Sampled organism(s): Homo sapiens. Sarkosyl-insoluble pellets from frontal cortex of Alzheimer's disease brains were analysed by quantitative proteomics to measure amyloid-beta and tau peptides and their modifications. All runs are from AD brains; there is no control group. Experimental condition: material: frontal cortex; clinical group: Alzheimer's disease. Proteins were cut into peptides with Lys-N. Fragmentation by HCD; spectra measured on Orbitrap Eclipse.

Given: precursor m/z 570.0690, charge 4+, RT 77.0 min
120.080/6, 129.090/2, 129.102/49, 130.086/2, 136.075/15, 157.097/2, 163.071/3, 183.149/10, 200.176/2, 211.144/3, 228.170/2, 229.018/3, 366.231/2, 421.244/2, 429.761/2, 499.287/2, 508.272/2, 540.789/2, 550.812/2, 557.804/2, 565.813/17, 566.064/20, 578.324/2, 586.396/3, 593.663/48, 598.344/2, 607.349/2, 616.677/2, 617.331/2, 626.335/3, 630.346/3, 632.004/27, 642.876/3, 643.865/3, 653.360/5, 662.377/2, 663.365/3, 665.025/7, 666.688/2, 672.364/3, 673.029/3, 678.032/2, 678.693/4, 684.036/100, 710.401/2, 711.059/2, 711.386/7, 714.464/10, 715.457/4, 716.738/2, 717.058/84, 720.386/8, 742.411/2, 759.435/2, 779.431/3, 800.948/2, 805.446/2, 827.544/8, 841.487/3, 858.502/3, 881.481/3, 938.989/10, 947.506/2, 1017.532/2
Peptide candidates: {"KVGVN(deam)GFGRIGRLVTRAAFNSG": "90%"}
Error: -1.4 ppm | Intensity explained: 72% | Bond coverage: 7 of 21 | Protein: Glyceraldehyde-3-phosphate dehydrogenase (GAPDH, P04406) | Position in protein: 5-26 | Species: Homo sapiens | Order not shown by the fragments: G6-G8, R9-N20, S21-G22
Ion assignments: 684.036 = y20+++, 717.058 = y21+++, 129.102 = VG-CO internal, 593.663 = y17+++, 632.004 = y18+++, 566.064 = parent-NH3++++ M+1, 565.813 = parent-NH3++++, 938.989 = y18-NH3++, 665.025 = y19+++, 120.080 = immonium F, 881.481 = y17-NH3++, 779.431 = y15-NH3++, 211.144 = b2-NH3, 163.071 = y2, 157.097 = VG internal, 228.170 = b2, 759.435 = y14++, 499.287 = b5, 947.506 = y18++, 200.176 = a2